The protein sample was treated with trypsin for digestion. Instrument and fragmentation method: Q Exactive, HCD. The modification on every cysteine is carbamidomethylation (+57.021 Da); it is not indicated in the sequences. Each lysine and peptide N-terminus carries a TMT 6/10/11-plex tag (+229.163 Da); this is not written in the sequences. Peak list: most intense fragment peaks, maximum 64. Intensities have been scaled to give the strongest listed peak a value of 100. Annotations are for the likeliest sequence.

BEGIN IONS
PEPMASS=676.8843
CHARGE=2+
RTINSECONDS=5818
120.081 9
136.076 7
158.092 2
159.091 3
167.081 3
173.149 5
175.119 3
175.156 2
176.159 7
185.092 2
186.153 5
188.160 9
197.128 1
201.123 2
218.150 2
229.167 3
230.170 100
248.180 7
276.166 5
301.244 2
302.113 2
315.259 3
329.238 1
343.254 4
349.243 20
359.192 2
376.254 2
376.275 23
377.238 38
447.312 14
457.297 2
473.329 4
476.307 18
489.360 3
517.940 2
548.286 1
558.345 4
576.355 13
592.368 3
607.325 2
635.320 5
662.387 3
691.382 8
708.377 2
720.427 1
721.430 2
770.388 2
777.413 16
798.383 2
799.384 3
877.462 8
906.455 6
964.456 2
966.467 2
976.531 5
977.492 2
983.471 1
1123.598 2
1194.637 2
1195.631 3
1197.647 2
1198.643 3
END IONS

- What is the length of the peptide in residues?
  Peptide length = 7 residues.

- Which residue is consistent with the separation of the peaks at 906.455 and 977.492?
  Subtraction gives 71.037, which matches the residue mass of alanine (A) (71.037).

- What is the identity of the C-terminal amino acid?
  Lysine, written K.

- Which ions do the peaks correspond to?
  y1 +K 376.275; y2 +A 447.312; y3 +E 576.355; y4 +D 691.382; y5 +W 877.462; y6 +V 976.531; b1 +F 377.238; b2 +V 476.307; b3 +W 662.387; b4 +D 777.413; b5 +E 906.455; b6 +A 977.492; y3-18 558.345; a1 349.243; internal-WD 302.113; imm F 120.081; imm W 159.091; cleaved tag 230.170

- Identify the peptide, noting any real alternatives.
  1. FVWDEAK (near certain)

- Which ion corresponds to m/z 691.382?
  The ion y4 gives the peak at m/z 691.382; it corresponds to the last 4 residues (DEAK), charge 1+.